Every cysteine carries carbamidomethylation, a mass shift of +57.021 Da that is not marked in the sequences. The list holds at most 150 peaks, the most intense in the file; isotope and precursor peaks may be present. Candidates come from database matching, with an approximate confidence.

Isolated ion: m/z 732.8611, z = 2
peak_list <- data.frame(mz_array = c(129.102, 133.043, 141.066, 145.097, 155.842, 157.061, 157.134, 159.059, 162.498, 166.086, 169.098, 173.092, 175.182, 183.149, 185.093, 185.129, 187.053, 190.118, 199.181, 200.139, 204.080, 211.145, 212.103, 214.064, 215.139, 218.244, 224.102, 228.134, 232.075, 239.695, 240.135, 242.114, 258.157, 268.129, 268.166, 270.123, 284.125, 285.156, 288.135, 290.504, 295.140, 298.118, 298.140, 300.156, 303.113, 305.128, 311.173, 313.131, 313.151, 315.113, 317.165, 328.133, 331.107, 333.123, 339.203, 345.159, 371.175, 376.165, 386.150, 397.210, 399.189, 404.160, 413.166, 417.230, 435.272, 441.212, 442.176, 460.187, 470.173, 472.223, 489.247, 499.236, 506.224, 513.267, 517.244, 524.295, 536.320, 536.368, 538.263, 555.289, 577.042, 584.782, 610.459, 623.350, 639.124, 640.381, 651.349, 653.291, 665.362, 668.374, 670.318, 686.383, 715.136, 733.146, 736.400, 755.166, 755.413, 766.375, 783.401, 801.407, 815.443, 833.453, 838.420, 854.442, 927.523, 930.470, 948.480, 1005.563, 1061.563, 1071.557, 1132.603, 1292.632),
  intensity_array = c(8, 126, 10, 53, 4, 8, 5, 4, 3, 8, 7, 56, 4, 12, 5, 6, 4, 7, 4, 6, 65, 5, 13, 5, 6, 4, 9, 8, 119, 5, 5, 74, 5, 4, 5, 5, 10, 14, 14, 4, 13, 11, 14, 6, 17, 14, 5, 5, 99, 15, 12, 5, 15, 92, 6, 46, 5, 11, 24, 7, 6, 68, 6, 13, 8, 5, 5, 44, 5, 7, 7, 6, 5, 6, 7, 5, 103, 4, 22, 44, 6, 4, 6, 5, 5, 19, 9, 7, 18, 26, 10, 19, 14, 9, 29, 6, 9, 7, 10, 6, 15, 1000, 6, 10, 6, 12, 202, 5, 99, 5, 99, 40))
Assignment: TACAIDPAETRIF
Posterior probability: 99%
Competing matches: none in contention
Modifications: only the fixed ones | Calculated monoisotopic mass: 1463.7079 Da | Source protein: Pre-rRNA-processing protein pro-1 (pro-1, Q22006) | Residues: 235-247 | Organism: Caenorhabditis elegans | Measured neutral mass: 1463.708 Da
Fragment matches: 133.043 is immonium C(cam); 145.097 is a2; 157.134 is int(AI-CO); 166.086 is y1; 169.098 is int(PA); 173.092 is b2; 185.129 is int(AI); 204.080 is int(AC-CO); 232.075 is int(AC); 258.157 is int(TR); 284.125 is int(DPA); 298.140 is int(PAE); 300.156 is int(AID); 303.113 is int(ACA); 305.128 is a3; 315.113 is b3-H2O; 333.123 is b3; 345.159 is int(CAI); 376.165 is a4; 386.150 is b4-H2O; 397.210 is int(AIDP); 399.189 is int(PAET); 404.160 is b4; 413.166 is int(DPAE); 417.230 is y7²⁺; 435.272 is y3; 460.187 is int(CAID); 489.247 is a5; 499.236 is b5-H2O; 517.244 is b5; 536.320 is y4; 555.289 is int(PAETR); 665.362 is y5; 668.374 is int(PAETRI); 736.400 is y6; 815.443 is y7-H2O; 833.453 is y7; 930.470 is y8-H2O; 948.480 is y8; 1061.563 is y9; 1132.603 is y10; 1292.632 is y11

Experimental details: The specimen is from Caenorhabditis elegans. The sample: strain: syp-4::ha(ie29); gfp::cosa-1(meIs8); genotype: HA-tagged SYP-4, GFP-tagged COSA-1; material: meiotic nuclei from germline; time: young adult (48 hours after L1); medium: peptone-enriched nematode growth medium with E. coli OP50; treatment: bait: anti-HA antibody (SYP-4::HA); extract: anti-HA immunoprecipitation, in-gel digestion. Proteins were subjected to digestion with chymotrypsin.